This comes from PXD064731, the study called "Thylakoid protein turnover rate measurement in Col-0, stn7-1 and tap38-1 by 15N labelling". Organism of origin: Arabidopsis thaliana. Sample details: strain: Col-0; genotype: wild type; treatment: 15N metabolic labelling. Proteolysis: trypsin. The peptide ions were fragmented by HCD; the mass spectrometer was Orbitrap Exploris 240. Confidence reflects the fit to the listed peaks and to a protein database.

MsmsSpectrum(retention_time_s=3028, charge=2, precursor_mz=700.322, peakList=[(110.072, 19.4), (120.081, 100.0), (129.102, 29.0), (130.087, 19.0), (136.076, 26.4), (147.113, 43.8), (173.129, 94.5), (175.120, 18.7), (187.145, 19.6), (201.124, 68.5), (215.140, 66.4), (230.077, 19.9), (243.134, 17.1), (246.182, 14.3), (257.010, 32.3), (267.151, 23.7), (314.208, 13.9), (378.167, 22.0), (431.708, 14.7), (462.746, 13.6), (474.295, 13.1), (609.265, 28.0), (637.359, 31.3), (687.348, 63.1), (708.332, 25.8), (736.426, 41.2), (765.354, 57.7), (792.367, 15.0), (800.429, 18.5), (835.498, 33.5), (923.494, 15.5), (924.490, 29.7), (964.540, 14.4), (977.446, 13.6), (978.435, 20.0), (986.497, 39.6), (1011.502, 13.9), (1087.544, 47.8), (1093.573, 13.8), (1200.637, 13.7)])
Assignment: none found
Observed mass: 1398.629 Da